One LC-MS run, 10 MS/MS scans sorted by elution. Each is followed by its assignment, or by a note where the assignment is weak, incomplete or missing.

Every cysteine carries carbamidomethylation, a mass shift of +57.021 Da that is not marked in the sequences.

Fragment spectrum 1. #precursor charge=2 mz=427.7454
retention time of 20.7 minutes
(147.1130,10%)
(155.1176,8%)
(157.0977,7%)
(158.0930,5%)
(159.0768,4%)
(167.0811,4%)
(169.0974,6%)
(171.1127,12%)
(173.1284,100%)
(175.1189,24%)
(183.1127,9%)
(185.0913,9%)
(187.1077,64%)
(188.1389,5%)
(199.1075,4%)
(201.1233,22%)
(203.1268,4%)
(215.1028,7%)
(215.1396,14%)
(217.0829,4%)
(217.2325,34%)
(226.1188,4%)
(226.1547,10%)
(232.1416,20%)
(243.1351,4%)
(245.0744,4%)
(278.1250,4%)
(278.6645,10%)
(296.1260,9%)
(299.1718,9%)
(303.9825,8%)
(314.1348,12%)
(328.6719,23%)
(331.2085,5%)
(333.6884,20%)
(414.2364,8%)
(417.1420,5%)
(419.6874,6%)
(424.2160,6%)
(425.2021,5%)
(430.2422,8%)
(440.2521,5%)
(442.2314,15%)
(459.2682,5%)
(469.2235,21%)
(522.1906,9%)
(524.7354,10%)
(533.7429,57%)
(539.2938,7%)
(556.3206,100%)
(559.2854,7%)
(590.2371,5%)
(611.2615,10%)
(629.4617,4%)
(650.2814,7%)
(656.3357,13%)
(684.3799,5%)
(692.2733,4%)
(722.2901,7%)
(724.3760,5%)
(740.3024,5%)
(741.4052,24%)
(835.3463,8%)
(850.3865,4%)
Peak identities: 158.0930 y1-NH3+; 171.1127 b2+; 175.1189 y1+; 278.6645 y5++; 299.1718 b3+; 331.2085 y3+; 459.2682 y4+; 539.2938 y5-NH3+; 556.3206 y5+; 684.3799 y6+; 724.3760 y7-NH3+; 741.4052 y7+
Candidates:
#1 LGQPQGVR, 99%

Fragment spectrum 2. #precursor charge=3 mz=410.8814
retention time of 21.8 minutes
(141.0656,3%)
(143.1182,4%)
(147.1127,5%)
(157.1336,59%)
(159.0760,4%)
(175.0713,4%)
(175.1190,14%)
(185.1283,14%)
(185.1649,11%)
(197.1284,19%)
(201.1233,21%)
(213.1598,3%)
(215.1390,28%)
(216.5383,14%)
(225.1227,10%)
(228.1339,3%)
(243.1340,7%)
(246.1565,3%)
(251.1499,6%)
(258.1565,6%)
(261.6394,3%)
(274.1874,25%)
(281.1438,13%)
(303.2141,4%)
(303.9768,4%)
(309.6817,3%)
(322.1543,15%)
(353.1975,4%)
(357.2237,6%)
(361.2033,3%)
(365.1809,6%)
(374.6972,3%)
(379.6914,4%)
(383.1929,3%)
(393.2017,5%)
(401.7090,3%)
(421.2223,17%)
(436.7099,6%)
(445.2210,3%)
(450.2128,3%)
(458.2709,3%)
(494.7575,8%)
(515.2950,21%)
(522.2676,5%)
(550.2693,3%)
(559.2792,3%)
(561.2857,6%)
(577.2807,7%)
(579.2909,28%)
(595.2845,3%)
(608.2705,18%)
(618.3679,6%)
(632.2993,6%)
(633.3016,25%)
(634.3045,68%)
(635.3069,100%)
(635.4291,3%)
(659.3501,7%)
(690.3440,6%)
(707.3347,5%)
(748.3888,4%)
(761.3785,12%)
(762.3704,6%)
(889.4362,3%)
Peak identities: 147.1127 y1+; 215.1390 a2+; 225.1227 b2-H2O+; 243.1340 b2+; 303.2141 y2+; 436.7099 y7-NH3++; 445.2210 y7++; 494.7575 y8++; 550.2693 y9-H2O++; 559.2792 y9++; 690.3440 y5+; 761.3785 y6+; 889.4362 y7+
Candidates:
#1 LEVQAEEERK, 90%

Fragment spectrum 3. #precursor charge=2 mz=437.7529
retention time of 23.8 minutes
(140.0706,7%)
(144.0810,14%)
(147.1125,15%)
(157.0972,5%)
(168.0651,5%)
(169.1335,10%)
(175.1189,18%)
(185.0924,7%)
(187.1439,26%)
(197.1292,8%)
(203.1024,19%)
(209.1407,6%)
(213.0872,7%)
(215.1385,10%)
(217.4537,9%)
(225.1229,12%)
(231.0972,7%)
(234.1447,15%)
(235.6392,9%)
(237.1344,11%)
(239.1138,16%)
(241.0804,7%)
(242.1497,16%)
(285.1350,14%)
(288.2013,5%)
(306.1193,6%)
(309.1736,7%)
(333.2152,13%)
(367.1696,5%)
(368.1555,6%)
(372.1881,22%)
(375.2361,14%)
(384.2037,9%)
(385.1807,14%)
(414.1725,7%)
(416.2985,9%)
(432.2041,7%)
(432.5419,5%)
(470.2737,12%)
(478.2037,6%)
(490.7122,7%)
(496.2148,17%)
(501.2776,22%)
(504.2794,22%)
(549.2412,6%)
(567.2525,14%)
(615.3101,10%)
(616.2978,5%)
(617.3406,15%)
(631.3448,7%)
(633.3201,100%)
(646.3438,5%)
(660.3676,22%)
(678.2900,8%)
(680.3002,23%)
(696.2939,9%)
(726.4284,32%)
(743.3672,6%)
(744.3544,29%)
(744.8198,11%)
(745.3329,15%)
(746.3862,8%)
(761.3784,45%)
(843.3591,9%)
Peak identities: 175.1189 y1+; 187.1439 a2+; 197.1292 b2-H2O+; 215.1385 b2+; 288.2013 y2+; 416.2985 y3+; 660.3676 y5+
Candidates:
#1 TLDEKLR, 50%
#2 TLEDRLK, 5%
Another precursor seems to contribute: HTEQAEFHVSK, charge 3, m/z 438.21; its peaks: 147.1125 y1+; 234.1447 y2+; 239.1138 b2+; 333.2152 y3+; 368.1555 b3+; 470.2737 y4+; 496.2148 b4+; 567.2525 b5+; 617.3406 y5+; 696.2939 b6+; 746.3862 y6+; 843.3591 b7+

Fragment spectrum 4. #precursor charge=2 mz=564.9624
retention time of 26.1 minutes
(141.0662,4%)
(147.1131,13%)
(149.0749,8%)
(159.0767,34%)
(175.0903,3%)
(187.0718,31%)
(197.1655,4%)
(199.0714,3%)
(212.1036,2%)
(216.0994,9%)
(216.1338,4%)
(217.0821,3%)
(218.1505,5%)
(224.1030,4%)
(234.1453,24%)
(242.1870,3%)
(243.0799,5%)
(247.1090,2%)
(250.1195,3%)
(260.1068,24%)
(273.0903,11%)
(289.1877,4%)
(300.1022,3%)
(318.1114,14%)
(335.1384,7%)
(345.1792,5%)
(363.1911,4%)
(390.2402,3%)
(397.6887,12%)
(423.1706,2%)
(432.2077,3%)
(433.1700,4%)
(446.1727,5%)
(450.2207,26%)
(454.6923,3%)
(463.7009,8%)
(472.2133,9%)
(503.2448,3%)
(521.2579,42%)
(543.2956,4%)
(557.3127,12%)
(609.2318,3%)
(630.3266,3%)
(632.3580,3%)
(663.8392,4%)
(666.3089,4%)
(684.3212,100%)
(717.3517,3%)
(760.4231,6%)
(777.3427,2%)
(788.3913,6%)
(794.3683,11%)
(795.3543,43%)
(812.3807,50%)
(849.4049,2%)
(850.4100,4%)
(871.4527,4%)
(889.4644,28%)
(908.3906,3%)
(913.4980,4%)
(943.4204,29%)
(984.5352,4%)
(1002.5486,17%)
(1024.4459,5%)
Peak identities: no ion series assigned
Candidates: unassigned
Seems to contain ions of: DAMQYASESK, charge 2, m/z 565.25; its peaks: 147.1131 y1+; 187.0718 b2+; 234.1453 y2+; 318.1114 b3+; 446.1727 b4+; 450.2207 y4+; 521.2579 y5+; 609.2318 b5+; 684.3212 y6+; 812.3807 y7+; 943.4204 y8+

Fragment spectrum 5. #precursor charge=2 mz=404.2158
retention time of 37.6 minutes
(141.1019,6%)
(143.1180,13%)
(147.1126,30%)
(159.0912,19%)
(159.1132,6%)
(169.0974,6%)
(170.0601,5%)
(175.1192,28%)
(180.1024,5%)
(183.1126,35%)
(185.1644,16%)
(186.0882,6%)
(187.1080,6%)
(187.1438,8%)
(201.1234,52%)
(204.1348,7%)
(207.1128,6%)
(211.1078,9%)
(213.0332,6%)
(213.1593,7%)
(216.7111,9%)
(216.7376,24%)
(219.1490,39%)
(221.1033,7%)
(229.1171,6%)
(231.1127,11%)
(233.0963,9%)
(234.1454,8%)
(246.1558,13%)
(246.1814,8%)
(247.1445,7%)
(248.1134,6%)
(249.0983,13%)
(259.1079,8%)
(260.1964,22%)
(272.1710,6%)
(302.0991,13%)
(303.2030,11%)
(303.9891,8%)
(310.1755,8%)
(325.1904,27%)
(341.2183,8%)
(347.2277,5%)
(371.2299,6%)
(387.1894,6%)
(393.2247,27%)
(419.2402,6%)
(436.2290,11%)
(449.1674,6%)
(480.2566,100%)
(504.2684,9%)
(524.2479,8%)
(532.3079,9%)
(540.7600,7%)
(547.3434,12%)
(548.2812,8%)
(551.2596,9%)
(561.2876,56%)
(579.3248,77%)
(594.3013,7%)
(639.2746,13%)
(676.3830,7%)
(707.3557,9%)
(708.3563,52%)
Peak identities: no ion series assigned
Candidates: unidentified

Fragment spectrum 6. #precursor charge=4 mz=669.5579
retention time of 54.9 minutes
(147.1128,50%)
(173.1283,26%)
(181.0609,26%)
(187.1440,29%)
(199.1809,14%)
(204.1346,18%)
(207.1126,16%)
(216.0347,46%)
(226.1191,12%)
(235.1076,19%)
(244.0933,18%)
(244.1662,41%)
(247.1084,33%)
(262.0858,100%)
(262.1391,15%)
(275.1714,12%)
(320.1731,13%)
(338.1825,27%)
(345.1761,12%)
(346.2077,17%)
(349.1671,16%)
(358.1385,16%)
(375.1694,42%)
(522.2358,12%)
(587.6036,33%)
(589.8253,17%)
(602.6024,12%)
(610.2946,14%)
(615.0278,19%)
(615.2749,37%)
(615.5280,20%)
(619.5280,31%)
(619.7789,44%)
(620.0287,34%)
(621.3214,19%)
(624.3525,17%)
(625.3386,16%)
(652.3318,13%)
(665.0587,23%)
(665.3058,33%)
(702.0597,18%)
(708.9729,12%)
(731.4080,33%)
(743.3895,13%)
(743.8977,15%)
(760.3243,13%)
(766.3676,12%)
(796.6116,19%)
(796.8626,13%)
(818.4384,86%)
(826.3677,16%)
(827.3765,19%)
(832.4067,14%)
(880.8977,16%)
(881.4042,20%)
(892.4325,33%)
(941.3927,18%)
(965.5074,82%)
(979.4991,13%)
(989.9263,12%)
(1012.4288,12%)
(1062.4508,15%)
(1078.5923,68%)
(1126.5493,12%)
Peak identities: no ion series assigned
Candidates: no confident match

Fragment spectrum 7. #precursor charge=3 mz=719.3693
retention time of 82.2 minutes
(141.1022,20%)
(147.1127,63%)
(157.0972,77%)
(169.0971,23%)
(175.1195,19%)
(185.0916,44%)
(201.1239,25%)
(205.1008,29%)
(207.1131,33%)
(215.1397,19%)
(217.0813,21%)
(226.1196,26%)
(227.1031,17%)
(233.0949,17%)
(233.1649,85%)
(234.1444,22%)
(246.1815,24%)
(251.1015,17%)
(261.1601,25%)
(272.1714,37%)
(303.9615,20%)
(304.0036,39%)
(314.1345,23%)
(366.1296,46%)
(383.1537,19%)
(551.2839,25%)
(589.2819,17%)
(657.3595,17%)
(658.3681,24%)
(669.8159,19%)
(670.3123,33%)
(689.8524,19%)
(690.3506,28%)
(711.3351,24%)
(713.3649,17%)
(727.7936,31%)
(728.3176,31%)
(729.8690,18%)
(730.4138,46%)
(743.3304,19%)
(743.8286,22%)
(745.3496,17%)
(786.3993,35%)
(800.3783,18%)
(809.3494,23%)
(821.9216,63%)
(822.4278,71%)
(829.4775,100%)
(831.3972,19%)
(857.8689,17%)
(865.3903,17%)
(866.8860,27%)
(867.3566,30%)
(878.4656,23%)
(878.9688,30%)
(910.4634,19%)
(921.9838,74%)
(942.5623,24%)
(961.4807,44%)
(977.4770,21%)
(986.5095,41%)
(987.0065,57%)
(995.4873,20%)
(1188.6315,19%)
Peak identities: 147.1127 y1+; 157.0972 a2+; 185.0916 b2+; 246.1815 y2+; 314.1345 b3+; 383.1537 b4-H2O+; 690.3506 b12-H2O++; 713.3649 precursor-H2O+++; 729.8690 y12++; 786.3993 y13++; 821.9216 y14++; 822.4278 y14++ isotope; 878.4656 y15++; 878.9688 y15++ isotope; 921.9838 y16++; 986.5095 y17++; 987.0065 y17++ isotope
Candidates:
#1 SPESIALIWERDEPGTEVK, 90%

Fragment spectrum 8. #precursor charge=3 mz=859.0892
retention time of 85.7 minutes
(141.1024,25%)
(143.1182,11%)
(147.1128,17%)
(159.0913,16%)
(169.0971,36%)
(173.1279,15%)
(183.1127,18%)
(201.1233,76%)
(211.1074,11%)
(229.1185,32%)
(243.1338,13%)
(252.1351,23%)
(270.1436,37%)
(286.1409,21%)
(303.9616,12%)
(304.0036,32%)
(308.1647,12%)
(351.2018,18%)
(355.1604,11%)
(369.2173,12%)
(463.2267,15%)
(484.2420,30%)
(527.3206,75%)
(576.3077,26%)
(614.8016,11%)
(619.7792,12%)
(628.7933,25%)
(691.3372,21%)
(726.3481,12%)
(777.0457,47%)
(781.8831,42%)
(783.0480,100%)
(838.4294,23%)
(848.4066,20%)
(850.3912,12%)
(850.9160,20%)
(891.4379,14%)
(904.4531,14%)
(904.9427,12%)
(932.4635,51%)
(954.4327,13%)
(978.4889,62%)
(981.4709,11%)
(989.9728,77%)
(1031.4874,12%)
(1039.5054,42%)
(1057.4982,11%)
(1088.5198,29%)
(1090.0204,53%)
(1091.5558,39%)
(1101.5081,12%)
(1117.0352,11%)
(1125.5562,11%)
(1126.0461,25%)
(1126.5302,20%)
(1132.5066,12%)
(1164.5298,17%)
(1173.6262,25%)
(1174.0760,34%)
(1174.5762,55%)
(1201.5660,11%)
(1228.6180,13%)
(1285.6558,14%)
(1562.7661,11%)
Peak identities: 141.1024 PA-CO internal; 169.0971 PA internal; 201.1233 a2+; 211.1074 b2-H2O+; 229.1185 b2+; 252.1351 PAT-H2O internal; 270.1436 PAT internal; 308.1647 b3-H2O+; 369.2173 VPAT internal; 463.2267 y4+; 484.2420 PATVD internal; 576.3077 y5+; 691.3372 y6+; 781.8831 y15++; 783.0480 y23+++; 838.4294 y16++; 891.4379 y8+; 932.4635 y18++; 978.4889 y9+; 981.4709 y19-NH3++; 989.9728 y19++; 1039.5054 y20++; 1090.0204 y21++; 1091.5558 y10+; 1117.0352 y22-NH3++; 1125.5562 y22++; 1174.0760 y23++; 1174.5762 y23++ isotope; 1228.6180 y11+; 1285.6558 y12+; 1562.7661 y15+
Candidates:
#1 EVPATVDGMLGGYGHISSIDINSSR, 99%

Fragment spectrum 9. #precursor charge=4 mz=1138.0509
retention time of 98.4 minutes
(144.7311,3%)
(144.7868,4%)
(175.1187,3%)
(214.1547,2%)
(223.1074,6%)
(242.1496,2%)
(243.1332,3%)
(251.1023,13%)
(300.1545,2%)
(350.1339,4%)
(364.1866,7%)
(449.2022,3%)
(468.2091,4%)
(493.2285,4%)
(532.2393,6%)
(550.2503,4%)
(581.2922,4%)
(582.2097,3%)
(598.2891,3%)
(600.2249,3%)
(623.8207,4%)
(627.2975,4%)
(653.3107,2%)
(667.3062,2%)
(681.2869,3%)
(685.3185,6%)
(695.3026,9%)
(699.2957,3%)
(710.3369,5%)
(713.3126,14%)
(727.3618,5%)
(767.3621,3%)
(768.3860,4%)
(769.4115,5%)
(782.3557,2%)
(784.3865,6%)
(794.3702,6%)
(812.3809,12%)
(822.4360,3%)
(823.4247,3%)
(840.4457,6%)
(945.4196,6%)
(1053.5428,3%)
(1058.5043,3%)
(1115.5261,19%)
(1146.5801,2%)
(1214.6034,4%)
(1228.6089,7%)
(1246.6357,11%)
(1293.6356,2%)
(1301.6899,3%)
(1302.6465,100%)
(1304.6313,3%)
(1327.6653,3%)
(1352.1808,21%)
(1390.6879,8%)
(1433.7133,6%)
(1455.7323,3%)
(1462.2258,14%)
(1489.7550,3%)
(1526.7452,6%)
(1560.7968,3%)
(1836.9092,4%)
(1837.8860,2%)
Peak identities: no ion series assigned
Candidates: none found

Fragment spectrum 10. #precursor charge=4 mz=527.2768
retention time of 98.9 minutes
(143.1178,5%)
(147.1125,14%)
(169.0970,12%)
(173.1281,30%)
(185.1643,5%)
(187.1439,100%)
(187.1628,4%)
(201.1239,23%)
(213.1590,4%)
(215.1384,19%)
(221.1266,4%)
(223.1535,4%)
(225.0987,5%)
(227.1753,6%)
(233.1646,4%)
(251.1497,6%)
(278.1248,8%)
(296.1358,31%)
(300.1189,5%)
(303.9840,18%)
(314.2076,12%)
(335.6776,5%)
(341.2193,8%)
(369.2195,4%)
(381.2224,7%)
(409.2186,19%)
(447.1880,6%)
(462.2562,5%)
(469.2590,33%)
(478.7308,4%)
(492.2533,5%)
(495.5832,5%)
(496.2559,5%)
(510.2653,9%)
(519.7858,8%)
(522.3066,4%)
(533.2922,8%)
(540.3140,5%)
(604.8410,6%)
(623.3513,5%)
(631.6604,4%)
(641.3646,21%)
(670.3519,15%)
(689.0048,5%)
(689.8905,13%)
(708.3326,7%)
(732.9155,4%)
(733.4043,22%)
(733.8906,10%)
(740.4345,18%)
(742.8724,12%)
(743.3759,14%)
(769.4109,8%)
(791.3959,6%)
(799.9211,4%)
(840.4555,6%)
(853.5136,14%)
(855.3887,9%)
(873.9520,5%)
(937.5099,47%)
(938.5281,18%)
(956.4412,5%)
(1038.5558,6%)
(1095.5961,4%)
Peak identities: no ion series assigned
Candidates: unassigned

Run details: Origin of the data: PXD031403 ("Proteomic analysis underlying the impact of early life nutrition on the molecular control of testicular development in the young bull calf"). Sample organism: Bos taurus. Testis tissue homogenized, digested with PreOmics iST kit; label-free DDA on Q Exactive HF-X with M-Class UPLC, C18 column, 85 min gradient. Sample conditions: material: testes parenchyma. For digestion, trypsin was used. Fragmented using HCD.